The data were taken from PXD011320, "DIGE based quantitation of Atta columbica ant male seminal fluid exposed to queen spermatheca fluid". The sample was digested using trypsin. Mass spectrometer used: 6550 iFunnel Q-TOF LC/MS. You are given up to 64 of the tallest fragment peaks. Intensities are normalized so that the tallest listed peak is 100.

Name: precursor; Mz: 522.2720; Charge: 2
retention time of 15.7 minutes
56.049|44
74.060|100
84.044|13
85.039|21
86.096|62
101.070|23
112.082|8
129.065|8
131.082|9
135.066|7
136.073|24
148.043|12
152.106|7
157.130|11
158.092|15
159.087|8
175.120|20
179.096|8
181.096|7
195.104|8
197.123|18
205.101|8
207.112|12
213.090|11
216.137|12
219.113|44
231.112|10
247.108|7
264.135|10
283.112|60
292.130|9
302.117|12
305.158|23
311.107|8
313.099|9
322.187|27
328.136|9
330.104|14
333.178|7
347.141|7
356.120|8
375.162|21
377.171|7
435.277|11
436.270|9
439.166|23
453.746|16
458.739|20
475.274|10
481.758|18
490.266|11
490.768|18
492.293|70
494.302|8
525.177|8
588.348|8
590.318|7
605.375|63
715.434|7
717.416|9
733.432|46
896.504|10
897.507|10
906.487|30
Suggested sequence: M[Oxidation]YQIGLFR (0.99)
PTMs: oxidation on M1; Elemental formula: C48H74N12O12S; Calculated mass: 1042.5270 Da; Precursor error: +2.4 ppm; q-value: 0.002; Peptide ends: one end was not made by the enzyme
Fragment ions:
56.049|44 (?)
74.060|100 (?)
84.044|13 (imm. Q-NH3)
85.039|21 (?)
86.096|62 (imm. L/I)
101.070|23 (imm. Q)
112.082|8 (?)
129.065|8 (?)
131.082|9 (?)
135.066|7 (?)
136.073|24 (imm. Y)
148.043|12 (?)
152.106|7 (?)
157.130|11 (?)
158.092|15 (y1-NH3)
159.087|8 (?)
175.120|20 (y1)
179.096|8 (?)
181.096|7 (?)
195.104|8 (?)
197.123|18 (?)
205.101|8 (?)
207.112|12 (?)
213.090|11 (?)
216.137|12 (?)
219.113|44 (?)
231.112|10 (?)
247.108|7 (b2-CH4SO)
264.135|10 (internal-YQ-CO)
283.112|60 (a2)
292.130|9 (internal-YQ)
302.117|12 (?)
305.158|23 (y2-NH3)
311.107|8 (b2)
313.099|9 (?)
322.187|27 (y2)
328.136|9 (?)
330.104|14 (?)
333.178|7 (?)
347.141|7 (?)
356.120|8 (?)
375.162|21 (?)
377.171|7 (?)
435.277|11 (y3)
436.270|9 (?)
439.166|23 (b3)
453.746|16 (?)
458.739|20 (?)
475.274|10 (y4-NH3)
481.758|18 (?)
490.266|11 (?)
490.768|18 (?)
492.293|70 (y4)
494.302|8 (?)
525.177|8 (?)
588.348|8 (y5-NH3)
590.318|7 (?)
605.375|63 (y5)
715.434|7 (?)
717.416|9 (?)
733.432|46 (y6)
896.504|10 (y7)
897.507|10 (y7+i)
906.487|30 (?)